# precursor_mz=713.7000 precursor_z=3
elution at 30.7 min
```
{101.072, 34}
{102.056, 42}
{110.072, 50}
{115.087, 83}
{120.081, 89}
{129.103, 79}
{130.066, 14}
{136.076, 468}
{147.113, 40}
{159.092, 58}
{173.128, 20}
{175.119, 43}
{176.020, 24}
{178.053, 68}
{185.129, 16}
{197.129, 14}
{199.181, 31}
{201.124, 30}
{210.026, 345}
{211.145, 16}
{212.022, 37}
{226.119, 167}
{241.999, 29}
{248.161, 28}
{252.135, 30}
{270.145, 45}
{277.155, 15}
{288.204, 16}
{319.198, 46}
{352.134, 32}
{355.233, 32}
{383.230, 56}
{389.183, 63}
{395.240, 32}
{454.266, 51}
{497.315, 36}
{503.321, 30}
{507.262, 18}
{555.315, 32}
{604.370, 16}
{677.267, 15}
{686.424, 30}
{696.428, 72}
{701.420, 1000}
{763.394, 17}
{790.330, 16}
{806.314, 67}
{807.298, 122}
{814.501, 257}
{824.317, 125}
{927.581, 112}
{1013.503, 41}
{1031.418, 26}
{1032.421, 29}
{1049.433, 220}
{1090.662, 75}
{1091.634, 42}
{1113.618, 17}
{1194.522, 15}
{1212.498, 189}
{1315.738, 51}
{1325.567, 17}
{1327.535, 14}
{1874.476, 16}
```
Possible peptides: {"MGYAGNTEPQYIIPTAIATK": "99%"}
Chemical formula: C96H151N23O30S
Mass error: +3.0 ppm
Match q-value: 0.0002
From protein: Actinrelated protein 3, putative (ACA1_396540, L8HDK5)
Species: Acanthamoeba castellanii
Order taken from the database: M1-Y3, A4-E8, P9-Q10, A16-I17
Ions assigned:
mz,ion
147.113,y1
248.161,y2
319.198,y3
503.321,y5
604.370,y6
701.420,y7
814.501,y8
927.581,y9
1090.662,y10
1315.738,y12
352.134,b3
824.317,b8
1049.433,b10
1212.498,b11
1325.567,b12
129.103,y1-H2O
677.267,b7-H2O
806.314,b8-H2O
807.298,b8-NH3
1031.418,b10-H2O
1032.421,b10-NH3
185.129,internal AI
211.145,internal IP
226.119,internal PQ
252.135,internal PTA-H2O
270.145,internal PTA
277.155,internal YI
383.230,internal IPTA
389.183,internal PQY
454.266,internal PTAIA
555.315,internal PTAIAT
101.072,Imm-Q
102.056,Imm-E
136.076,Imm-Y

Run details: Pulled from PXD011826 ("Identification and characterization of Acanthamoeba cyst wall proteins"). Species of origin: Acanthamoeba castellanii str. Neff. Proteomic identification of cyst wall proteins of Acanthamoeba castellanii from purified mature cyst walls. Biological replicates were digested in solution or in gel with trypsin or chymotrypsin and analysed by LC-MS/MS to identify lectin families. Experimental condition: strain: Neff; material: purified mature cyst walls. Digested with trypsin.